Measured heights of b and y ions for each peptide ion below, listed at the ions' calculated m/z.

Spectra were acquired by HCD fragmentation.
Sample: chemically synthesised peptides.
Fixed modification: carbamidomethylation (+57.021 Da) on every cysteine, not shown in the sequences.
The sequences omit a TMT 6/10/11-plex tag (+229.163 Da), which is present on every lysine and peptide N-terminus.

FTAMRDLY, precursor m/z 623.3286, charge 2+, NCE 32
182.081  14 "y(1)+"
295.165  5 "y(2)+"
377.239  13 "b(1)+"
418.736  16 "b(5)++"
476.250  100 "b(6)++"
478.286  12 "b(2)+"
532.792  25 "b(7)++"
549.323  30 "b(3)+"
566.293  3 "y(4)+"
680.364  30 "b(4)+"
768.371  11 "y(6)+"
869.419  38 "y(7)+"

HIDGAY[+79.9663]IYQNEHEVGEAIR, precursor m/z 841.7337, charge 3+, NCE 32
175.119  25 "y(1)+"
288.203  4 "y(2)+"
326.684  6 "b(4)++"
359.240  19 "y(3)+"
362.203  12 "b(5)++"
367.229  20 "b(1)+"
455.741  30 "y(8)++"
480.313  14 "b(2)+"
483.718  100 "b(6)++"
488.283  4 "y(4)+"
520.262  5 "y(9)++"
540.260  23 "b(7)++"
545.304  32 "y(5)+"
577.283  15 "y(10)++"
595.340  48 "b(3)+"
621.792  5 "b(8)++"
641.313  10 "y(11)++"
644.373  35 "y(6)+"
652.362  4 "b(4)+"
685.821  6 "b(9)++"
722.844  14 "y(12)++"
723.399  15 "b(5)+"
742.842  5 "b(10)++"
773.415  33 "y(7)+"
779.386  4 "y(13)++"
807.364  7 "b(11)++"
875.893  9 "b(12)++"
900.901  3 "y(14)++"
910.474  27 "y(8)+"
940.414  11 "b(13)++"
964.931  13 "y(16)++"
966.428  18 "b(6)+"
989.949  4 "b(14)++"
1018.459  2 "b(15)++"
1039.517  9 "y(9)+"
1078.986  3 "y(18)++"
1079.512  18 "b(7)+"
1082.981  4 "b(16)++"
1118.499  3 "b(17)++"
1153.560  18 "y(10)+"
1175.041  2 "b(18)++"
1242.576  10 "b(8)+"
1281.618  9 "y(11)+"
1370.634  5 "b(9)+"
1444.682  7 "y(12)+"
1484.677  3 "b(10)+"
1613.720  3 "b(11)+"

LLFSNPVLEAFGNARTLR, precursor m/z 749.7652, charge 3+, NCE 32
175.119  44 "y(1)+"
343.254  31 "b(1)+"
389.251  6 "y(3)+"
456.338  25 "b(2)+"
503.283  44 "y(9)++"
603.407  12 "b(3)+"
624.346  6 "y(11)++"
690.439  12 "b(4)+"
722.407  19 "y(13)++"
779.428  6 "y(14)++"
787.453  12 "y(7)+"
804.482  100 "b(5)+"
822.944  19 "y(15)++"
896.479  44 "y(16)++"
930.022  6 "b(15)++"
934.522  6 "y(8)+"
953.021  62 "y(17)++"
980.546  12 "b(16)++"
1000.603  25 "b(7)+"
1005.559  6 "y(9)+"
1037.088  44 "b(17)++"
1113.687  6 "b(8)+"
1134.601  6 "y(10)+"
1242.729  12 "b(9)+"
1247.686  12 "y(11)+"

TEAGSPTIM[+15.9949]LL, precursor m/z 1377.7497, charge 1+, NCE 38
245.186  3 "y(2)+"
331.218  29 "b(1)+"
392.221  4 "y(3)+"
460.260  67 "b(2)+"
531.298  42 "b(3)+"
588.319  68 "b(4)+"
675.351  100 "b(5)+"
772.404  5 "b(6)+"
873.452  48 "b(7)+"
986.536  25 "b(8)+"

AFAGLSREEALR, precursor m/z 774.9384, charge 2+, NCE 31
175.119  100 "y(1)+"
301.207  34 "b(1)+"
359.240  65 "y(3)+"
448.276  21 "b(2)+"
488.283  40 "y(4)+"
519.313  19 "b(3)+"
576.334  11 "b(4)+"
595.822  8 "b(9)++"
617.325  16 "y(5)+"
624.838  8 "y(11)++"
631.341  14 "b(10)++"
687.883  46 "b(11)++"
689.418  18 "b(5)+"
776.450  9 "b(6)+"
860.458  6 "y(7)+"
932.552  10 "b(7)+"
1030.564  15 "y(9)+"
1061.594  31 "b(8)+"
1101.601  13 "y(10)+"
1190.637  55 "b(9)+"
1248.670  12 "y(11)+"
1261.674  20 "b(10)+"
1374.758  87 "b(11)+"

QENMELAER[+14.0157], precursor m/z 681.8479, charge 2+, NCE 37
189.135  100 "y(1)+"
318.177  4 "y(2)+"
358.229  31 "b(1)+"
389.214  5 "y(3)+"
487.271  22 "b(2)+"
502.298  29 "y(4)+"
601.314  26 "b(3)+"
631.341  7 "y(5)+"
732.355  23 "b(4)+"
762.381  9 "y(6)+"
861.397  68 "b(5)+"
876.424  18 "y(7)+"
974.481  32 "b(6)+"
1005.467  21 "y(8)+"
1045.519  27 "b(7)+"
1174.561  23 "b(8)+"

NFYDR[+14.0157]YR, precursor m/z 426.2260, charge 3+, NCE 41
175.119  64 "y(1)+"
254.653  49 "y(3)++"
312.167  7 "y(4)++"
338.182  41 "y(2)+"
344.213  100 "b(1)+"
393.698  4 "y(5)++"
467.233  13 "y(6)++"
491.282  49 "b(2)+"
508.299  3 "y(3)+"
623.326  3 "y(4)+"
654.345  6 "b(3)+"
769.372  17 "b(4)+"

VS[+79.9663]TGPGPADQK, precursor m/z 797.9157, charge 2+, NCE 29
329.239  37 "b(1)+"
376.276  24 "y(1)+"
394.229  2 "y(5)++"
471.266  3 "y(7)++"
496.237  10 "b(2)+"
504.334  100 "y(2)+"
597.285  5 "b(3)+"
619.361  10 "y(3)+"
654.306  17 "b(4)+"
690.398  2 "y(4)+"
787.451  18 "y(5)+"
808.380  7 "b(6)+"
844.473  6 "y(6)+"
941.525  37 "y(7)+"
998.547  24 "y(8)+"
1091.497  22 "b(9)+"
1099.594  22 "y(9)+"

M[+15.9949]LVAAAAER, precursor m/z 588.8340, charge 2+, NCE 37
175.119  100 "y(1)+"
304.162  6 "y(2)+"
375.199  4 "y(3)+"
446.236  6 "y(4)+"
490.290  8 "b(2)+"
517.273  10 "y(5)+"
588.310  39 "y(6)+"
660.395  12 "b(4)+"
687.378  33 "y(7)+"
731.432  16 "b(5)+"
800.462  47 "y(8)+"
802.469  14 "b(6)+"
873.507  6 "b(7)+"
1002.549  4 "b(8)+"

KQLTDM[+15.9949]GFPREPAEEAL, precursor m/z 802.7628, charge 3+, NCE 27
132.102  13 "y(1)+"
203.139  20 "y(2)+"
414.789  20 "b(3)++"
465.313  13 "b(4)++"
522.826  100 "b(5)++"
629.314  7 "y(6)+"
698.389  27 "b(8)++"
1011.511  13 "y(9)+"
1038.053  7 "b(14)++"
1102.575  20 "b(15)++"
1138.093  7 "b(16)++"
1362.636  7 "y(12)+"

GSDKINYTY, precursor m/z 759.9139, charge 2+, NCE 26
283.129  3 "y(2)+"
287.192  3 "b(1)+"
374.224  2 "b(2)+"
423.758  7 "b(4)++"
480.300  15 "b(5)++"
489.251  42 "b(3)+"
537.321  43 "b(6)++"
618.853  72 "b(7)++"
669.377  100 "b(8)++"
846.509  3 "b(4)+"
959.593  5 "b(5)+"
1030.577  31 "y(6)+"
1073.635  4 "b(6)+"
1145.604  2 "y(7)+"
1232.636  3 "y(8)+"
1236.699  2 "b(7)+"